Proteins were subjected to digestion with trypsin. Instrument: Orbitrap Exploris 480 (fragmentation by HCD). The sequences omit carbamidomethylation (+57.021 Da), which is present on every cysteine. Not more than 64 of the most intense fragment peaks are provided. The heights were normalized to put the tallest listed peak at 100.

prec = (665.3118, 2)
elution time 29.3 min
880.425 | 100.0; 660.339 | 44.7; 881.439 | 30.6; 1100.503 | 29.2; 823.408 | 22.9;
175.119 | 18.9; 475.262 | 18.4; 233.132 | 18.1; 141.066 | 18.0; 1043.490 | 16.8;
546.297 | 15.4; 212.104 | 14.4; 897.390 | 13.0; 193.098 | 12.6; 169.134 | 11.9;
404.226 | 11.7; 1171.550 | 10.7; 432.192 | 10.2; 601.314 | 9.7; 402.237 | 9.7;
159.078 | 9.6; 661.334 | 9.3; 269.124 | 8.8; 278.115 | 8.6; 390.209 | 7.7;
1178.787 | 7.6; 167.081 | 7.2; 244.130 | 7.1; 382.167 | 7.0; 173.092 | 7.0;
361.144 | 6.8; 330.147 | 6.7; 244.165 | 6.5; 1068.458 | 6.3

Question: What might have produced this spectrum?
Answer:
  GTAGYGYNAATGAR, probability 99%

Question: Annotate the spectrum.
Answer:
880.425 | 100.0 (y9+); 660.339 | 44.7 (y7+); 881.439 | 30.6 (?); 1100.503 | 29.2 (y11+); 823.408 | 22.9 (y8+);
175.119 | 18.9 (y1+); 475.262 | 18.4 (y5+); 233.132 | 18.1 (?); 141.066 | 18.0 (b2-H2O+); 1043.490 | 16.8 (y10+);
546.297 | 15.4 (y6+); 212.104 | 14.4 (b3-H2O+); 897.390 | 13.0 (?); 193.098 | 12.6 (?); 169.134 | 11.9 (?);
404.226 | 11.7 (y4+); 1171.550 | 10.7 (y12+); 432.192 | 10.2 (b5-H2O+); 601.314 | 9.7 (?); 402.237 | 9.7 (?);
159.078 | 9.6 (b2+); 661.334 | 9.3 (?); 269.124 | 8.8 (b4-H2O+); 278.115 | 8.6 (internal YN); 390.209 | 7.7 (?);
1178.787 | 7.6 (?); 167.081 | 7.2 (?); 244.130 | 7.1 (internal AAT); 382.167 | 7.0 (?); 173.092 | 7.0 (internal TA);
361.144 | 6.8 (?); 330.147 | 6.7 (?); 244.165 | 6.5 (?); 1068.458 | 6.3 (?)